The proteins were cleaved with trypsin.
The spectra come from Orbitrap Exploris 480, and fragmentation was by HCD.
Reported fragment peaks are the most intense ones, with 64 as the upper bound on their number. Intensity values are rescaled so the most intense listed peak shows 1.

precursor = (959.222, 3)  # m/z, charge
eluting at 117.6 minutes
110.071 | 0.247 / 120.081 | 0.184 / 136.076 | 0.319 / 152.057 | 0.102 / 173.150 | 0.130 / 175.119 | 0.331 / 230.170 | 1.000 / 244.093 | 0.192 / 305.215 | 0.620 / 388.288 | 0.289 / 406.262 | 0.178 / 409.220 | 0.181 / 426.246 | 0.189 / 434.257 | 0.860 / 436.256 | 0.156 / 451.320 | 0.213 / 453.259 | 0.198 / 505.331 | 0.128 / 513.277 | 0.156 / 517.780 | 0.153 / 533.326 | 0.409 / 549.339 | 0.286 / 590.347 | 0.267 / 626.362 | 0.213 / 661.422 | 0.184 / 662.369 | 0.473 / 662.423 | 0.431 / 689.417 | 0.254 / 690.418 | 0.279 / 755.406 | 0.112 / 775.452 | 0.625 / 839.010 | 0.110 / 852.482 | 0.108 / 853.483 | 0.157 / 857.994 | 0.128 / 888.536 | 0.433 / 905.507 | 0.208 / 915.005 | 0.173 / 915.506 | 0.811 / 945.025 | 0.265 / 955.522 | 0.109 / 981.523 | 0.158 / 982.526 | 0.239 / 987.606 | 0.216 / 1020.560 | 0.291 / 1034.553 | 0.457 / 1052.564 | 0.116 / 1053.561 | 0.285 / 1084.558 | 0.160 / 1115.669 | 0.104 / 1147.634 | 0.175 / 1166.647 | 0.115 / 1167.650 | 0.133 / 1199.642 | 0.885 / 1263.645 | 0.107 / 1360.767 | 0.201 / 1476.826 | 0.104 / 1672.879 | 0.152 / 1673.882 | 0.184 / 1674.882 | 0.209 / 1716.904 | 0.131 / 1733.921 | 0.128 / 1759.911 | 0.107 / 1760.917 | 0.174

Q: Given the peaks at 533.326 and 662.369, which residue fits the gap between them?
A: The match is glutamate (E): gap 129.043, residue mass 129.043.

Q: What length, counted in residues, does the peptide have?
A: The peptide is 20 residues long.

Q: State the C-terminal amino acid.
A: Arginine, R.

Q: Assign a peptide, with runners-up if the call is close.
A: (+304.21)-EVELIVQEK(+304.21)PFTVEISPGPR, almost certain, 99%

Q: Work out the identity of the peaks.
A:
175.12  y1
426.25  y4
513.28  y5
626.36  y6
755.41  y7
955.52  y9
1199.64  y11
945.03  y14++
434.26  b1
533.33  b2
662.37  b3
775.45  b4
888.54  b5
987.61  b6
1115.67  b7
839.01  b9++
409.22  y4-NH3
406.26  a1
505.33  a2
120.08  imm(F)
305.22  intact tag

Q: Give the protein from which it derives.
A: Vascular cell adhesion protein 1 (VCAM1, P19320), residues 303 to 322.